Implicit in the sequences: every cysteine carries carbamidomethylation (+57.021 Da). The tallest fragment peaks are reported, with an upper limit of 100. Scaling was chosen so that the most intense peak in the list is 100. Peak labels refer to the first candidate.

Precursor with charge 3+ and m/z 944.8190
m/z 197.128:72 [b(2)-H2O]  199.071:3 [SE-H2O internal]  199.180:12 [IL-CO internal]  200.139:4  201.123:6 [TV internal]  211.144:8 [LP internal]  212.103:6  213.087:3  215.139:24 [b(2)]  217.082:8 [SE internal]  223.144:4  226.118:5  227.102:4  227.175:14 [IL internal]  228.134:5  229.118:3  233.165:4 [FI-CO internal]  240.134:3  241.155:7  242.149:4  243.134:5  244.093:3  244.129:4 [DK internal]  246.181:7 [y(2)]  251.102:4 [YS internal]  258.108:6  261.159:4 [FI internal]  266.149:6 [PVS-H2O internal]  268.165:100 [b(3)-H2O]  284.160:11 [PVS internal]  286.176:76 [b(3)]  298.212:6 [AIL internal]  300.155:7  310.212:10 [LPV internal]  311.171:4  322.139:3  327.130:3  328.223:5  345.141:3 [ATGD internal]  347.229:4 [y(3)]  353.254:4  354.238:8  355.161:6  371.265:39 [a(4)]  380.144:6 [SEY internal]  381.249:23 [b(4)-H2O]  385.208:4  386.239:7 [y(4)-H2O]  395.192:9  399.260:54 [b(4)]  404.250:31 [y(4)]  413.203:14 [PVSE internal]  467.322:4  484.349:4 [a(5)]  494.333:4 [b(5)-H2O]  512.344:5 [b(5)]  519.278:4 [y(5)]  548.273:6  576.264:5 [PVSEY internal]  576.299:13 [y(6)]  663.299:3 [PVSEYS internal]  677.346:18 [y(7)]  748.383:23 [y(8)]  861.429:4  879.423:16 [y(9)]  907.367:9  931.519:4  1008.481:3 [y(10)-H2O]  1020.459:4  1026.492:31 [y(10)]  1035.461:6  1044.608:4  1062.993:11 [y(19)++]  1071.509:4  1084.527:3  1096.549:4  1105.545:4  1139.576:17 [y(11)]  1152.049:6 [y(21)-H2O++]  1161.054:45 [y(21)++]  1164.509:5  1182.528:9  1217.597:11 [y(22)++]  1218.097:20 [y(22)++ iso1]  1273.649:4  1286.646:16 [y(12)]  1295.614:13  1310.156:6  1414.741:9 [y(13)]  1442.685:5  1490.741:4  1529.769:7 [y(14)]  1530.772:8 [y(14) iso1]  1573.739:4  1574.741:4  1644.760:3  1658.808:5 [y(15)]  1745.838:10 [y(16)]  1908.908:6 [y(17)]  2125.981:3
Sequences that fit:
1. ITAILPVSEYSEDKFIFMATGDGTVK - 0.99
Formula: C129H202N28O41S | Theoretical neutral mass: 2831.4303 Da | Error: +1.7 ppm | Share of listed intensity explained: 79% | Protein match: DNA gyrase subunit A (gyrA, B6EN41) | Position in protein: 636-661 | Organism: Aliivibrio salmonicida | Neutral mass: 2831.435 Da

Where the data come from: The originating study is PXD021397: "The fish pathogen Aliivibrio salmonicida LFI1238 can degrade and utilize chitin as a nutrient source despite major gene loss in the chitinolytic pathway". This one is from Aliivibrio salmonicida LFI1238. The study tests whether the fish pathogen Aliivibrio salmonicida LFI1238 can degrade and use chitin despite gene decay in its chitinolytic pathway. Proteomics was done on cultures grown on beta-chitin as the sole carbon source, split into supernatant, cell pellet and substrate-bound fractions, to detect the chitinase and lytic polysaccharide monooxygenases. Sample details: strain: LFI1238; medium: minimal medium with 1% beta-chitin as sole carbon source; time: mid-exponential phase. Proteins were subjected to digestion with trypsin. MS instrument: Q Exactive | fragmentation: HCD.